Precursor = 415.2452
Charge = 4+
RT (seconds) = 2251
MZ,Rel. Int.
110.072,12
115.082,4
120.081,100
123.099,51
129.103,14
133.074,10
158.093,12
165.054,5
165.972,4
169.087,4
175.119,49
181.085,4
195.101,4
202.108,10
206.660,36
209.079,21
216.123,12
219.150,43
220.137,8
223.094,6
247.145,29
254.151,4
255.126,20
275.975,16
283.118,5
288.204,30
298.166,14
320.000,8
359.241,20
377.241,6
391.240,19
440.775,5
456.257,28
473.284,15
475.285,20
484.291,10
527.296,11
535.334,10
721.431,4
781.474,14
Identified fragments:
175.119,y1
288.204,y2
359.241,y3
473.284,y4
247.145,b2
781.474,b7
391.240,b7²⁺
440.775,b8²⁺
484.291,b9²⁺
158.093,y1-NH3
456.257,y4-NH3
527.296,y5-NH3
475.285,b9-H2O²⁺
219.150,a2
110.072,immonium H
120.081,immonium F
Peptide call: FVLKGVHVSFANALR
Posterior probability: 99%
Modified residues: none
Chemical formula: C78H124N22O18
Error: +3.2 ppm
Share of listed intensity explained: 60%
Bond coverage: 8 of 14
Species: Pyrococcus furiosus

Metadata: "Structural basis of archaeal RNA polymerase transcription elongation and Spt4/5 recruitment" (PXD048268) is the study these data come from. Species sampled: Pyrococcus furiosus. Conditions of this sample: material: His-tag affinity eluate from cell lysate; genotype: His-tagged rpoD (RNA polymerase subunit D); treatment: pulldown bait: His-tagged RNA polymerase; time: 12 hours growth; medium: half-strength SME with yeast extract, peptone, pyruvate; setting: 95 °C, anaerobic. Digestion of the proteins employed trypsin. Instrument used: Q Exactive HF.